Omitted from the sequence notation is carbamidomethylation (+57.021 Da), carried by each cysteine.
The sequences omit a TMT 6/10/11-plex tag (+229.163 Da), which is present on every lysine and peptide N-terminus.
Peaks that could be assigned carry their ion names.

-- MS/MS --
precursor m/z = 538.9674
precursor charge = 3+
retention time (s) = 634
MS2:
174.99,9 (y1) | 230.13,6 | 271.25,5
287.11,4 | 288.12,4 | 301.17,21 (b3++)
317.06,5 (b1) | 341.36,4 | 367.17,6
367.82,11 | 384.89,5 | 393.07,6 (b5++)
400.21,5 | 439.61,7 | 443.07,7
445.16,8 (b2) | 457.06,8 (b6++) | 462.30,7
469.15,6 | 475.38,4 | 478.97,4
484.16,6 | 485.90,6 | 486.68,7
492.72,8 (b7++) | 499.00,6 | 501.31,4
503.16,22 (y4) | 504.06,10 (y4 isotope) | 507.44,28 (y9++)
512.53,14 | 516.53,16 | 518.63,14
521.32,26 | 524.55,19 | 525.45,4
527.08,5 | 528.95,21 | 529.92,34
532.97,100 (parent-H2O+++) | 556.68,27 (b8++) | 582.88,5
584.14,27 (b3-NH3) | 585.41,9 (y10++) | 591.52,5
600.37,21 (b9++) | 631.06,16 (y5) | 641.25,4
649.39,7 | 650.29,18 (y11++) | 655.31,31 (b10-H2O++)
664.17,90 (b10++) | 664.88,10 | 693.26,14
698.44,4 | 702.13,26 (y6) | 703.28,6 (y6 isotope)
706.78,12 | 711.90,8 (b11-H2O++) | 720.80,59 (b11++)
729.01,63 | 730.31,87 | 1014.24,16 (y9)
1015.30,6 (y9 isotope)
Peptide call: SQRPSQAQSQLR
How sure: 99%
Molecular formula: C63[13C]4H116N23[15N]O22
Theoretical neutral mass: 1613.8801 Da
Precursor error: +0.2 ppm
Intensity explained: 55%
Cleavages seen: 10 of 11
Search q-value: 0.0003
Protein: TRIO and F-actin-binding protein (Triobp, Q99KW3)

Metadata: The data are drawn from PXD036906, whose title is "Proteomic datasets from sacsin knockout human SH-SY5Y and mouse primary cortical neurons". Material from Mus musculus was analysed. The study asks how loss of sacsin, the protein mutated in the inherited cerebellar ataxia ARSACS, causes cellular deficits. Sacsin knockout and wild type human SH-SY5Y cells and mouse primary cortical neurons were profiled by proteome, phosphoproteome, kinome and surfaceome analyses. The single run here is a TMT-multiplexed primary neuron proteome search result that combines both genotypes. For digestion, trypsin was used. Fragmentation | CID. Low-resolution MS/MS; allow 0.5 m/z on fragment masses.